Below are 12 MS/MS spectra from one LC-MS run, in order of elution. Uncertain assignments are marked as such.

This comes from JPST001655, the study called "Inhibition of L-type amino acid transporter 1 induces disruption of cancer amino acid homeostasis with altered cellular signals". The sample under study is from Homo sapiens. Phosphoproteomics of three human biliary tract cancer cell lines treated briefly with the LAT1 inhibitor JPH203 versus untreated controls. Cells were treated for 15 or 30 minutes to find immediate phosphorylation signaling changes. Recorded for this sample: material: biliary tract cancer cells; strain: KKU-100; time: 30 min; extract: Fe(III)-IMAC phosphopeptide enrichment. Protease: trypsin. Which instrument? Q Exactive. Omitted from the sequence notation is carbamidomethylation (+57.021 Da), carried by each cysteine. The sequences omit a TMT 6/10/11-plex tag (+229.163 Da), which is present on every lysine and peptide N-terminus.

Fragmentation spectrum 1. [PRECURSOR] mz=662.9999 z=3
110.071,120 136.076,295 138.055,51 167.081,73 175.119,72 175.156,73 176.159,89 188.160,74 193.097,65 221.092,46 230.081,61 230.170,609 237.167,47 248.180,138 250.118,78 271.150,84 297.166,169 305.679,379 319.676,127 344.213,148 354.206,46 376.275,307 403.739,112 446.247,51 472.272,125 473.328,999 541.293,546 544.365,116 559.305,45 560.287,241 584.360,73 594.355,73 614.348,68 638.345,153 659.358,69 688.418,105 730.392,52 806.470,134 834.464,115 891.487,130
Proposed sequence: NQS[Phospho]PPVGYM[Oxidation]SQPK
Assignment confidence: almost certain, 99%
Monoisotopic mass: 1985.9688 Da
Bond coverage: 5 of 12
Peak assignments: 376.275 = y1 | 473.328 = y2 | 237.167 = y2^2 | 688.418 = y4 | 344.213 = b1 | 472.272 = b2 | 584.360 = y3-NH3 | 541.293 = b3-H3PO4 | 638.345 = b4-H3PO4 | 834.464 = b6-H3PO4 | 891.487 = b7-H3PO4 | 193.097 = internal GY-CO | 221.092 = internal GY | 136.076 = Y immonium | 230.170 = intact tag

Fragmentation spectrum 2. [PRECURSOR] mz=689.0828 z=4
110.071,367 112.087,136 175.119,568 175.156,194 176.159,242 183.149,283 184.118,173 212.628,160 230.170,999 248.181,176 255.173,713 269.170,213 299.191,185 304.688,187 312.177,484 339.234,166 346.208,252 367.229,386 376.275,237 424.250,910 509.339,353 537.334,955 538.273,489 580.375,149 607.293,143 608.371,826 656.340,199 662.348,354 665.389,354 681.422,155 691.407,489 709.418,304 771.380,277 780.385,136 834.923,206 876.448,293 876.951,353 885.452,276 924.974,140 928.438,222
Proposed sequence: HGLAT[Phospho]PPLSSTLRSPSHS[Phospho]PEHR
Assignment confidence: about even, 50%
Competing matches: HGLATPPLSSTLRS[Phospho]PSHS[Phospho]PEHR, less likely, 30%; HGLATPPLS[Phospho]STLRSPSHS[Phospho]PEHR, less likely, 5%
Positional isomers that this scan does not fully resolve.
Peak assignments for the first candidate: 175.119 = y1 | 312.177 = y2 | 538.273 = y4 | 367.229 = b1 | 184.118 = b1^2 | 424.250 = b2 | 212.628 = b2^2 | 537.334 = b3 | 269.170 = b3^2 | 608.371 = b4 | 304.688 = b4^2 | 607.293 = y5-H3PO4 | 928.438 = y8-H3PO4 | 780.385 = y14-H3PO4^2 | 885.452 = y16-H3PO4^2 | 691.407 = b5-H3PO4 | 771.380 = b5-H2O | 346.208 = b5-H3PO4^2 | 339.234 = a1 | 509.339 = a3 | 580.375 = a4 | 110.071 = H immonium | 112.087 = R-NH3 immonium | 230.170 = intact tag

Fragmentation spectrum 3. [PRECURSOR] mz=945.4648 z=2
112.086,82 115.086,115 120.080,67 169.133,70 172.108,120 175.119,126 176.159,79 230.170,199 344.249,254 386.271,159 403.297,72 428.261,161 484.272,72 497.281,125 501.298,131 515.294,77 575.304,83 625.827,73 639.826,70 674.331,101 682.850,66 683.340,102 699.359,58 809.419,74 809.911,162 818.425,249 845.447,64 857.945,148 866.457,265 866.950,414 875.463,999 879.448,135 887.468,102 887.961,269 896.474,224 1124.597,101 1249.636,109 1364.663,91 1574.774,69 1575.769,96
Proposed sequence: RDNTFFRES[Phospho]PVGR
Assignment confidence: more likely than not, 70%
Competing matches: RDNT[Phospho]FFRESPVGR, less likely, 20%
Positional isomers that this scan does not fully resolve.
Peak assignments for the first candidate: 175.119 = y1 | 428.261 = y4 | 386.271 = b1 | 501.298 = b2 | 497.281 = y5-H3PO4 | 484.272 = b2-NH3 | 699.359 = b4-NH3 | 845.447 = b5-H2O | 575.304 = b7-NH3^2 | 639.826 = b8-NH3^2 | 682.850 = b9-H3PO4^2 | 809.419 = b12-H3PO4^2 | 896.474 = precursor-H3PO4^2 | 112.086 = R-NH3 immonium | 120.080 = F immonium | 230.170 = intact tag

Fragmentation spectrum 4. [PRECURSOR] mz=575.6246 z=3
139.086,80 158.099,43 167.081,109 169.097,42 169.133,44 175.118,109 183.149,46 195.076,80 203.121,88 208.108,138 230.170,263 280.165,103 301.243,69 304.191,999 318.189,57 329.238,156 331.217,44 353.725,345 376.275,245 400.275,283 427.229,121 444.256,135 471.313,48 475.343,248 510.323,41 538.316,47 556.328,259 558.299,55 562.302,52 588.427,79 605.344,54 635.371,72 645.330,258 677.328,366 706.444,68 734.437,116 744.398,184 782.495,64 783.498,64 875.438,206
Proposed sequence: VASS[Phospho]PVMVSNPATR
Assignment confidence: more likely than not, 80%
Competing matches: VAS[Phospho]SPVMVSNPATR, less likely, 20%
Positional isomers that this scan does not fully resolve.
Peak assignments for the first candidate: 175.118 = y1 | 444.256 = y4 | 558.299 = y5 | 645.330 = y6 | 744.398 = y7 | 875.438 = y8 | 329.238 = b1 | 400.275 = b2 | 427.229 = y4-NH3 | 556.328 = b4-H3PO4 | 301.243 = a1 | 230.170 = intact tag

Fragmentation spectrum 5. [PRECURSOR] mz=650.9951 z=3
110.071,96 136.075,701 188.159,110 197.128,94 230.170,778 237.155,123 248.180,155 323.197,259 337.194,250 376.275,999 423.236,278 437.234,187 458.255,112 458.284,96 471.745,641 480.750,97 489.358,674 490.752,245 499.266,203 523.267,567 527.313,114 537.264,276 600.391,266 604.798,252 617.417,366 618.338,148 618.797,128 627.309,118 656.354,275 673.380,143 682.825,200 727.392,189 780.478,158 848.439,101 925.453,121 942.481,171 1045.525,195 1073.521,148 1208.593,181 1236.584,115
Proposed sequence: SRAEAES[Phospho]MYQIK
Assignment confidence: almost certain, 99%
Monoisotopic mass: 1949.9688 Da
Bond coverage: 7 of 11
Peak assignments: 376.275 = y1 | 489.358 = y2 | 617.417 = y3 | 780.478 = y4 | 237.155 = b2^2 | 673.380 = b4 | 337.194 = b4^2 | 437.234 = b6^2 | 600.391 = y3-NH3 | 527.313 = b3-NH3 | 656.354 = b4-NH3 | 727.392 = b5-NH3 | 942.481 = b7-H3PO4 | 471.745 = b7-H3PO4^2 | 1073.521 = b8-H3PO4 | 537.264 = b8-H3PO4^2 | 1236.584 = b9-H3PO4 | 618.797 = b9-H3PO4^2 | 682.825 = b10-H3PO4^2 | 618.338 = precursor-H3PO4^3 | 136.075 = Y immonium | 230.170 = intact tag

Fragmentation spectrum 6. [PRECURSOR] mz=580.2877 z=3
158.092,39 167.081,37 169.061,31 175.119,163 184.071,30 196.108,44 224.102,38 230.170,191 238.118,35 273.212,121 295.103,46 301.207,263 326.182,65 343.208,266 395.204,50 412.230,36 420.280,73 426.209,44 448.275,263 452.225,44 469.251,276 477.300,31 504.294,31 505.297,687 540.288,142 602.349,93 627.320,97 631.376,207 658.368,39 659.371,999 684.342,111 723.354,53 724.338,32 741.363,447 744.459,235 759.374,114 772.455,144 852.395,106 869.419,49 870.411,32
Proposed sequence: AFGPGLQGGSAGS[Phospho]PAR
Assignment confidence: almost certain, 99%
Monoisotopic mass: 1737.8402 Da
Bond coverage: 8 of 15
Peak assignments: 175.119 = y1 | 343.208 = y3 | 301.207 = b1 | 448.275 = b2 | 505.297 = b3 | 602.349 = b4 | 659.371 = b5 | 772.455 = b6 | 158.092 = y1-NH3 | 326.182 = y3-NH3 | 412.230 = y4-H3PO4 | 469.251 = y5-H3PO4 | 540.288 = y6-H3PO4 | 627.320 = y7-H3PO4 | 684.342 = y8-H3PO4 | 741.363 = y9-H3PO4 | 869.419 = y10-H3PO4 | 273.212 = a1 | 420.280 = a2 | 477.300 = a3 | 631.376 = a5 | 744.459 = a6 | 230.170 = intact tag

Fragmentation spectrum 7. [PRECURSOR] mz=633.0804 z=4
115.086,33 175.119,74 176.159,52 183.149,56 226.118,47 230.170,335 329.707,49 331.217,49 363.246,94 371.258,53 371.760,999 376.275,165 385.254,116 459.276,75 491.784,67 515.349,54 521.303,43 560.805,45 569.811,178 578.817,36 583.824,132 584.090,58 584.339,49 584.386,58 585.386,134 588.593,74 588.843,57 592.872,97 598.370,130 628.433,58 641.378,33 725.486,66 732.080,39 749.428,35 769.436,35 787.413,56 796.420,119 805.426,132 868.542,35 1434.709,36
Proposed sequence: TQLS[Phospho]QGRSS[Phospho]PQLDPLRK
Assignment confidence: highly likely, 85%
Competing matches: TQLS[Phospho]QGRS[Phospho]SPQLDPLRK, less likely, 10%
Positional isomers that this scan does not fully resolve.
Monoisotopic mass: 2528.2919 Da
Bond coverage: 5 of 16
Peak assignments for the first candidate: 376.275 = y1 | 371.760 = y4^2 | 598.370 = y8^2 | 331.217 = b1 | 459.276 = b2 | 515.349 = y2-NH3 | 628.433 = y3-NH3 | 725.486 = y4-NH3 | 363.246 = y4-NH3^2 | 641.378 = b4-H3PO4 | 769.436 = b5-H3PO4 | 491.784 = b7-H3PO4^2 | 226.118 = internal PQ | 230.170 = intact tag

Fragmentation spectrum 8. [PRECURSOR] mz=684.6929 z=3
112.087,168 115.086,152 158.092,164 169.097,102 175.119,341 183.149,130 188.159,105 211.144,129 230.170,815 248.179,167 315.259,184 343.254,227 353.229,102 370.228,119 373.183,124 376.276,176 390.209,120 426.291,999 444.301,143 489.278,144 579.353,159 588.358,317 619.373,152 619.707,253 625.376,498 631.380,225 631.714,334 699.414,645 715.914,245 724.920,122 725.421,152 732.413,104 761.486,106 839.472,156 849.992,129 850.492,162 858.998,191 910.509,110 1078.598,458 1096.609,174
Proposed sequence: LT[Phospho]PVRPAAAS[Phospho]PIVSGAR
Assignment confidence: almost certain, 99%
Monoisotopic mass: 2051.0533 Da
Bond coverage: 5 of 16
Peak assignments: 175.119 = y1 | 390.209 = y4 | 489.278 = y5 | 699.414 = y7 | 343.254 = b1 | 158.092 = y1-NH3 | 373.183 = y4-NH3 | 839.472 = y9-H3PO4 | 910.509 = y10-H3PO4 | 1078.598 = y12-H3PO4 | 715.914 = y15-H3PO4^2 | 426.291 = b2-H3PO4 | 315.259 = a1 | 169.097 = internal PA | 183.149 = internal PI-CO | 211.144 = internal PI | 353.229 = internal PVR | 112.087 = R-NH3 immonium | 230.170 = intact tag

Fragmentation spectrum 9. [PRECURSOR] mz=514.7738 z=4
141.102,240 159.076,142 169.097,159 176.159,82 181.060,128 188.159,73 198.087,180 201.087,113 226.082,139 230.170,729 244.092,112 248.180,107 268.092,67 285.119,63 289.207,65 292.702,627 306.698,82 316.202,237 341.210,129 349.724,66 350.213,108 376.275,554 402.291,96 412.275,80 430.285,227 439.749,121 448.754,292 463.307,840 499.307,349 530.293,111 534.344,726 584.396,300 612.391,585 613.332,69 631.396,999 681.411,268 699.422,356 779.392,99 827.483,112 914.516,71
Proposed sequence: SIS[Phospho]LSQSAENVPASK
Assignment confidence: highly likely, 90%
Competing matches: S[Phospho]ISLSQSAENVPASK, less likely, 5%
Positional isomers that this scan does not fully resolve.
Monoisotopic mass: 2055.0655 Da
Bond coverage: 5 of 14
Peak assignments for the first candidate: 376.275 = y1 | 463.307 = y2 | 534.344 = y3 | 631.396 = y4 | 316.202 = y4^2 | 430.285 = b2 | 412.275 = b2-H2O | 499.307 = b3-H3PO4 | 612.391 = b4-H3PO4 | 699.422 = b5-H3PO4 | 779.392 = b5-H2O | 827.483 = b6-H3PO4 | 914.516 = b7-H3PO4 | 289.207 = a1 | 402.291 = a2 | 141.102 = internal PA-CO | 159.076 = internal SA | 169.097 = internal PA | 201.087 = internal AE | 226.082 = internal EN-H2O | 244.092 = internal EN | 230.170 = intact tag

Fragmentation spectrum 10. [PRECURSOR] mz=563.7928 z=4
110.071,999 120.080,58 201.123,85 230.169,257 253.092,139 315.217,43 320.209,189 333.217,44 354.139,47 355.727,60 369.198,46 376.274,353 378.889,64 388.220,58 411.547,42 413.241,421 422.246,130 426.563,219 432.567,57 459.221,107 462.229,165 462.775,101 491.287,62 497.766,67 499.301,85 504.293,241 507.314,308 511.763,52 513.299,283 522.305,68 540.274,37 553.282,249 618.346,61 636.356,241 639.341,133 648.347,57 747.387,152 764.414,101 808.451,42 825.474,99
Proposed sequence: LRGT[Phospho]ADVTHDLQEMK
Assignment confidence: almost certain, 99%
Monoisotopic mass: 2251.1438 Da
Bond coverage: 8 of 14
Peak assignments: 376.274 = y1 | 507.314 = y2 | 636.356 = y3 | 764.414 = y4 | 369.198 = b4^2 | 462.229 = b6^2 | 511.763 = b7^2 | 459.221 = b10^3 | 618.346 = y3-H2O | 747.387 = y4-NH3 | 320.209 = b4-H3PO4^2 | 355.727 = b5-H3PO4^2 | 825.474 = b6-H3PO4 | 413.241 = b6-H3PO4^2 | 462.775 = b7-H3PO4^2 | 513.299 = b8-H3PO4^2 | 553.282 = b8-H2O^2 | 639.341 = b10-H3PO4^2 | 201.123 = internal VT | 253.092 = internal HD | 354.139 = internal THD | 110.071 = H immonium | 230.169 = intact tag

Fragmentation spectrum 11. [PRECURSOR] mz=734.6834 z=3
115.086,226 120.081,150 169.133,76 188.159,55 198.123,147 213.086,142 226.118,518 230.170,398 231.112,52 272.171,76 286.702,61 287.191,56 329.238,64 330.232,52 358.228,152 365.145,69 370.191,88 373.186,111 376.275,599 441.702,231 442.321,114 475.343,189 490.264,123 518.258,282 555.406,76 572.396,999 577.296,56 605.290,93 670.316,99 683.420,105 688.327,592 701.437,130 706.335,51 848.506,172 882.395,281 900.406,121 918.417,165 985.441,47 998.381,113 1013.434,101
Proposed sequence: GACST[Phospho]PDMPQFEPVK
Assignment confidence: almost certain, 98%
Monoisotopic mass: 2201.0304 Da
Bond coverage: 10 of 14
Peak assignments: 376.275 = y1 | 475.343 = y2 | 572.396 = y3 | 286.702 = y3^2 | 701.437 = y4 | 848.506 = y5 | 287.191 = b1 | 358.228 = b2 | 518.258 = b3 | 605.290 = b4 | 998.381 = b7 | 688.327 = b5-H3PO4 | 900.406 = b7-H3PO4 | 330.232 = a2 | 490.264 = a3 | 577.296 = a4 | 198.123 = internal PQ-CO | 213.086 = internal PD | 226.118 = internal PQ | 373.186 = internal PQF | 120.081 = F immonium | 230.170 = intact tag

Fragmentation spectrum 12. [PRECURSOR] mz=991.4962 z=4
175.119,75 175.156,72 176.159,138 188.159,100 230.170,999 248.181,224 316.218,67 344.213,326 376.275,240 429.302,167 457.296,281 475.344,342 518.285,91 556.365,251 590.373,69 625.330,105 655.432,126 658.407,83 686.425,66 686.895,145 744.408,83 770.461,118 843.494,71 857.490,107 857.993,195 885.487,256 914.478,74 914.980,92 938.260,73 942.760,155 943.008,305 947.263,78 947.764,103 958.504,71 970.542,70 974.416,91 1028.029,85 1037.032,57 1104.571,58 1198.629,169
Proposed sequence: NIVVDDITEQKPEPQDDGKS[Phospho]TES[Phospho]DVK
Assignment confidence: about even, 40%
Competing matches: NIVVDDITEQKPEPQDDGKST[Phospho]ES[Phospho]DVK, less likely, 25%; NIVVDDITEQKPEPQDDGKS[Phospho]T[Phospho]ESDVK, less likely, 20%
Positional isomers that this scan does not fully resolve.
Peak assignments for the first candidate: 376.275 = y1 | 475.344 = y2 | 590.373 = y3 | 344.213 = b1 | 457.296 = b2 | 556.365 = b3 | 655.432 = b4 | 770.461 = b5 | 885.487 = b6 | 857.490 = b11^2 | 970.542 = b13^2 | 316.218 = a1 | 429.302 = a2 | 230.170 = intact tag | 857.993 = b11^2+i